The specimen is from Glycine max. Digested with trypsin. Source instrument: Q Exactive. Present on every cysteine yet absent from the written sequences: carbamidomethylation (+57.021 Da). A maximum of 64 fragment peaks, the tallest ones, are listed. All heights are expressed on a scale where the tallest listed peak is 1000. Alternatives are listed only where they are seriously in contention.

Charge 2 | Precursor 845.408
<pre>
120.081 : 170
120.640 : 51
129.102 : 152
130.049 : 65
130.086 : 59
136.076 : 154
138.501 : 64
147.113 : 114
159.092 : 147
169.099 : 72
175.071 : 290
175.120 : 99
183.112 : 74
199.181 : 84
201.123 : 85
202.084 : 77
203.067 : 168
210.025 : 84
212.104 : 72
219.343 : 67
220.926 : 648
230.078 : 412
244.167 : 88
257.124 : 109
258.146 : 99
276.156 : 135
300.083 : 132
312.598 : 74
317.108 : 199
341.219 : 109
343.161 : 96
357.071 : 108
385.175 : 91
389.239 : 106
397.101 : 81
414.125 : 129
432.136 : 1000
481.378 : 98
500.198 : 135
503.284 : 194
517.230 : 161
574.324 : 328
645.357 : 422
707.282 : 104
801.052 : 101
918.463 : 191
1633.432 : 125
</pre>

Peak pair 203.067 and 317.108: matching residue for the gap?
The interval measures 114.041 and matches asparagine (N), residue mass 114.043.

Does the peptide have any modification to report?
No reportable modification.

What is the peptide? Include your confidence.
1. DSNDILNSWAANLEK (99%)

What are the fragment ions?
y1 at 147.113 | y2 at 276.156 | y3 at 389.239 | y4 at 503.284 | y5 at 574.324 | y6 at 645.357 | y8 at 918.463 | b2 at 203.067 | b3 at 317.108 | b4 at 432.136 | y1-H2O at 129.102 | y1-NH3 at 130.086 | y2-H2O at 258.146 | b3-NH3 at 300.083 | b4-H2O at 414.125 | a2 at 175.071 | internal-SN at 202.084 | internal-ND at 230.078 | internal-AAN at 257.124 | internal-ILN at 341.219 | internal-NDI at 343.161 | Imm-W at 159.092

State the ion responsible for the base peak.
m/z: 432.136 | Ion: b4 | Description: the first 4 residues (DSND), charge 1+